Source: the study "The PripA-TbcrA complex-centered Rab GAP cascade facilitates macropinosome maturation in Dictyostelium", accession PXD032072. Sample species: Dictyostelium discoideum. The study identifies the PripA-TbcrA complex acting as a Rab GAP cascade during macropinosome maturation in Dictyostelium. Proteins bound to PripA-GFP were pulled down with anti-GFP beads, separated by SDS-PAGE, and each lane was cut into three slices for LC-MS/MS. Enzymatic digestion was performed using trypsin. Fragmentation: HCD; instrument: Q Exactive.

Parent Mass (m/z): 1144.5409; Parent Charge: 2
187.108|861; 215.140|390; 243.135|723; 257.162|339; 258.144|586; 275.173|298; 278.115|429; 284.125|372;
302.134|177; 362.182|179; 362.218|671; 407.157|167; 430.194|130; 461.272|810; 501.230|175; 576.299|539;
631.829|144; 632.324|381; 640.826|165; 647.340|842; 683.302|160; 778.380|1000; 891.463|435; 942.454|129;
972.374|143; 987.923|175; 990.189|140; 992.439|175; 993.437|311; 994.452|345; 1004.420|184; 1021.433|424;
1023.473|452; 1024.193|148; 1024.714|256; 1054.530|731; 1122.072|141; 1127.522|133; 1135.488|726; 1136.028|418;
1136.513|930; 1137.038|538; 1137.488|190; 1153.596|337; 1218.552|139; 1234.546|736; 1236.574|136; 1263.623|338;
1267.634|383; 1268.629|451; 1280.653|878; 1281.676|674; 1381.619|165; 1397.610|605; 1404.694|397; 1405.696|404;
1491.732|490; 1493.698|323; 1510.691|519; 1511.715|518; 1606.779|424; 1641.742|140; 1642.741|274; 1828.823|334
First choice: LEYNYNSHNVYIMADK[Carboxymethyl]QK (confidence 0.75)
Fragment assignments:
* 215.140 = a2
* 243.135 = b2
* 257.162 = y2-18
* 258.144 = y2-17
* 275.173 = y2
* 278.115 = internal-YN
* 302.134 = internal-DK[Carboxymethyl]
* 407.157 = internal-EYN
* 430.194 = internal-DK[Carboxymethyl]Q
* 461.272 = y3
* 501.230 = internal-ADK[Carboxymethyl]Q
* 576.299 = y4
* 647.340 = y5
* 683.302 = b5
* 778.380 = y6
* 891.463 = y7
* 1004.420 = b8-17
* 1021.433 = b8
* 1023.473 = y16^2
* 1054.530 = y8
* 1135.488 = b9
* 1136.028 = precursor-17^2
* 1153.596 = y9
* 1234.546 = b10
* 1267.634 = y10
* 1268.629 = y10 M+1
* 1397.610 = b11
* 1404.694 = y11
* 1405.696 = y11 M+1
* 1491.732 = y12
* 1493.698 = b12-17
* 1510.691 = b12
* 1641.742 = b13
* 1642.741 = b13 M+1